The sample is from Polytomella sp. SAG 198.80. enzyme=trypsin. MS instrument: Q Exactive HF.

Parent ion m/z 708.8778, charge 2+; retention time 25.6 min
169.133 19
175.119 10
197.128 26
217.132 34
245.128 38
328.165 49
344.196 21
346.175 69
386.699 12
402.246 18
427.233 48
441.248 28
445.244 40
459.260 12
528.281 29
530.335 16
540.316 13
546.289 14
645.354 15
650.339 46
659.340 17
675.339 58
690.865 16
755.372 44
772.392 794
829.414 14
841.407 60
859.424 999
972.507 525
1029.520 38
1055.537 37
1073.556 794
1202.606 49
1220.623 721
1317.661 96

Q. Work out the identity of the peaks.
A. y1 +R = 175.119, y3 +QV = 402.246, y6 +GSE = 675.339, y7 +P = 772.392, y7++ = 386.699, y8 +S = 859.424, y9 +I = 972.507, y10 +T = 1073.556, y11 +F = 1220.623, y12++ +P = 659.340, b2 +VP = 197.128, b3 +F = 344.196, b4 +T = 445.244, b6 +IS = 645.354, y7-NH3 = 755.372, y8-H2O = 841.407, y10-H2O = 1055.537, y10-H2O++ = 528.281, y11-H2O = 1202.606, y12-H2O++ = 650.339, b4-H2O = 427.233, b5-H2O = 540.316, a2 = 169.133, PF-CO internal = 217.132, PF internal = 245.128, PFT-H2O internal = 328.165, PFT internal = 346.175, PFTI internal = 459.260, PFTIS internal = 546.289

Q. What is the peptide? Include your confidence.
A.
1. VPFTISPGSEQVR 99%

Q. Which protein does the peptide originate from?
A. Aconitate hydratase (PPAR00522_LOCUS18565, A0A7S0YT76, Polytomella parva), residues 58 to 70; number of other genes with the same peptide: 1.

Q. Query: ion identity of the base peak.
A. The peak at m/z 859.424 is the ion y8, which here means the last 8 residues (SPGSEQVR), charge 1+.

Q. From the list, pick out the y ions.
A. y1, y3, y6, y7, y8, y9, y10, y11 and y12.

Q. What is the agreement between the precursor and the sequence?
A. The calculated m/z comes out at 708.8777, for an error of +0.1 ppm.